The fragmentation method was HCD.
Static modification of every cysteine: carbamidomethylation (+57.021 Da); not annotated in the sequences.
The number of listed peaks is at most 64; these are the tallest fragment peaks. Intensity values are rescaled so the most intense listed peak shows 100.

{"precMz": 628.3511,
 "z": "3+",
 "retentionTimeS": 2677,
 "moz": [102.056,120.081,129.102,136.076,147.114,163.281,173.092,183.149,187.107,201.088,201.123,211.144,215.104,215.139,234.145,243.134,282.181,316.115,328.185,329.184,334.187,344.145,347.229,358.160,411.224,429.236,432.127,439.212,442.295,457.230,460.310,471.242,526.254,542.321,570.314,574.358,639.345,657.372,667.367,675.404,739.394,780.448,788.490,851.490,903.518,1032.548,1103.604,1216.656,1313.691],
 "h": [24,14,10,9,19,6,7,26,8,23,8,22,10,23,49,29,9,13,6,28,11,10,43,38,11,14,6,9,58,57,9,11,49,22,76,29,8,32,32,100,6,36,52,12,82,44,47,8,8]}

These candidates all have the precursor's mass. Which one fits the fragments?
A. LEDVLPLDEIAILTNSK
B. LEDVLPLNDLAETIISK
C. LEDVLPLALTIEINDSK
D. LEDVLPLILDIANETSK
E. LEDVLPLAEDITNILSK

Best fit: E
Counting the matched b and y ions gives 12 for A, 13 for B, 13 for C, 12 for D and 18 for E.

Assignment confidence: 99%
Fragment ions: 102.056 [immonium E], 129.102 [y1-H2O], 147.114 [y1], 173.092 [AE-CO internal], 183.149 [LP-CO internal], 187.107 [DV-CO internal], 201.088 [AE internal], 201.123 [LS internal], 211.144 [LP internal], 215.104 [DV internal], 215.139 [a2], 234.145 [y2], 243.134 [b2], 282.181 [PLA internal], 316.115 [AED internal], 328.185 [DVL internal], 329.184 [ITN internal], 344.145 [EDV internal], 347.229 [y3], 358.160 [b3], 411.224 [PLAE internal], 429.236 [a4], 439.212 [b4-H2O], 442.295 [y4-H2O], 457.230 [b4], 460.310 [y4], 526.254 [PLAED internal], 542.321 [a5], 570.314 [b5], 574.358 [y5], 657.372 [y12 2+], 667.367 [b6], 675.404 [y6], 780.448 [b7], 788.490 [y7], 851.490 [b8], 903.518 [y8], 1032.548 [y9], 1103.604 [y10]